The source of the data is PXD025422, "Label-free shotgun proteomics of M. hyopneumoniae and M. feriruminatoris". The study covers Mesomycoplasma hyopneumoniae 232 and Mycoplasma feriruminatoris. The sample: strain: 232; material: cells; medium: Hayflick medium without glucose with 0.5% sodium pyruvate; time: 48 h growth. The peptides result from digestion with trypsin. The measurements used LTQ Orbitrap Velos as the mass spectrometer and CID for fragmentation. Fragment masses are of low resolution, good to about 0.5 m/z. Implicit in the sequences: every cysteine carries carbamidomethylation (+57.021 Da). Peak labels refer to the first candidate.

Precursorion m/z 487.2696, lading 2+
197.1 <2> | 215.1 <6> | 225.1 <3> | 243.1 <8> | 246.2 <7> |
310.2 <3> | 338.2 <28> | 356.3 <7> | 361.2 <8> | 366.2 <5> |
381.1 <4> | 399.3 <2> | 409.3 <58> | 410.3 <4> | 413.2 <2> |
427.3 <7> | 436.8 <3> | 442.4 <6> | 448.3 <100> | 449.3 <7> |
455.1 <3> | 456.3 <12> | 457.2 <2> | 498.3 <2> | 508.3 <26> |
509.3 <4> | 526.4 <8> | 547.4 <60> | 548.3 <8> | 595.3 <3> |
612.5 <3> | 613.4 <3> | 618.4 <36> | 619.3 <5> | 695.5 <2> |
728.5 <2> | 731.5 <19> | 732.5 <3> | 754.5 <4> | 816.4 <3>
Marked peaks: 246.2 is y2 +AR; 361.2 is y3 +D; 448.3 is y4 +S; 547.4 is y5 +V; 618.4 is y6 +A; 731.5 is y7 +L; 366.2 is y7^2; 243.1 is b2 +EL; 356.3 is b3 +L; 427.3 is b4 +A; 526.4 is b5 +V; 613.4 is b6 +S; 728.5 is b7 +D; 225.1 is b2-H2O; 338.2 is b3-H2O; 409.3 is b4-H2O; 508.3 is b5-H2O; 595.3 is b6-H2O; 215.1 is a2; 410.3 is b4-H2O 13C; 449.3 is y4 13C; 509.3 is b5-H2O 13C; 548.3 is y5 13C; 619.3 is y6 13C; 732.5 is y7 13C
Sequences that fit: {"ELLAVSDAR": "99%"}
Monoisotopic mass: 972.5240 Da
Precursor mass error: +0.7 ppm
Protein match: DNA-directed RNA polymerase subunit beta' (rpoC, Q5ZZS2)
Species: Mesomycoplasma hyopneumoniae
Observed mass: 972.525 Da
Residues the ladder does not order: E1-L2, A8-R9